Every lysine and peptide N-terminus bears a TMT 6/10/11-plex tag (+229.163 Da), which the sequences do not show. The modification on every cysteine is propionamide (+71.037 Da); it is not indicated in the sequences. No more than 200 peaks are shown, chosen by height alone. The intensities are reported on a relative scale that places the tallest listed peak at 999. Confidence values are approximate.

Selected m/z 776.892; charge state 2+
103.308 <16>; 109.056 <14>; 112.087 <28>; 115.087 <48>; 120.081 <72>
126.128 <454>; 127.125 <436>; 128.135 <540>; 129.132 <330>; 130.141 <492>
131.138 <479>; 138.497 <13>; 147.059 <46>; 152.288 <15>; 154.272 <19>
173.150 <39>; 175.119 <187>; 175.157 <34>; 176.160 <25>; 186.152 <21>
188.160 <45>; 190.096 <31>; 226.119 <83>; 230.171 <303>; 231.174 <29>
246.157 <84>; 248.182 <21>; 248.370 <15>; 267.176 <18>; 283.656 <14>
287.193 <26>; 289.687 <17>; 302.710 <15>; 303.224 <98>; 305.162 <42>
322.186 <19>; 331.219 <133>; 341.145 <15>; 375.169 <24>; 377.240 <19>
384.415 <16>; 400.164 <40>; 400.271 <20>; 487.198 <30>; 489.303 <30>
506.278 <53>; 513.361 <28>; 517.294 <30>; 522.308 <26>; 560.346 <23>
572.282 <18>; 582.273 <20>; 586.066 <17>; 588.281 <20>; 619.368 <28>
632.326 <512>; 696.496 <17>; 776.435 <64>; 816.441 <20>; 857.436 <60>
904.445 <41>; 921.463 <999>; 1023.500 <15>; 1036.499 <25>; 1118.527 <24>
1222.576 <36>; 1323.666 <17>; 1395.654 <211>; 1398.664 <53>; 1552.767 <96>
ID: TWDPQCSIFR
Assignment confidence: almost certain
Formula: C67[13C]4H106N17[15N]O19S
Theoretical neutral mass: 1551.7707 Da
Explained intensity: 81%
Protein's organism: Mus musculus
Residues whose order the peaks leave open: P4-Q5
Ions assigned:
* 112.087 = immonium R-NH3
* 120.081 = immonium F
* 126.128 = reporter ion
* 127.125 = reporter ion
* 128.135 = reporter ion
* 129.132 = reporter ion
* 130.141 = reporter ion
* 131.138 = reporter ion
* 175.119 = y1
* 226.119 = internal-PQ
* 230.171 = cleaved tag
* 231.174 = cleaved tag isotope
* 303.224 = a1
* 305.162 = y2-NH3
* 322.186 = y2
* 331.219 = b1
* 341.145 = internal-DPQ
* 375.169 = internal-CSI
* 400.164 = internal-PQC
* 487.198 = internal-PQCS
* 489.303 = a2
* 517.294 = b2
* 522.308 = y4
* 632.326 = b3
* 857.436 = b5
* 904.445 = y7-NH3
* 921.463 = y7
* 1036.499 = y8
* 1118.527 = b7
* 1222.576 = y9

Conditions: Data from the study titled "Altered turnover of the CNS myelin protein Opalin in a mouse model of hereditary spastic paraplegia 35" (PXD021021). The biological material was derived from Mus musculus. Experimental condition: material: brain myelin; mixed conditions: wild type and FA2H knockout at 6, 13 and 17 months. The sample was digested using trypsin. These spectra were measured on LTQ Orbitrap Velos. The software merged each recognised isotope cluster into one peak at charge 1.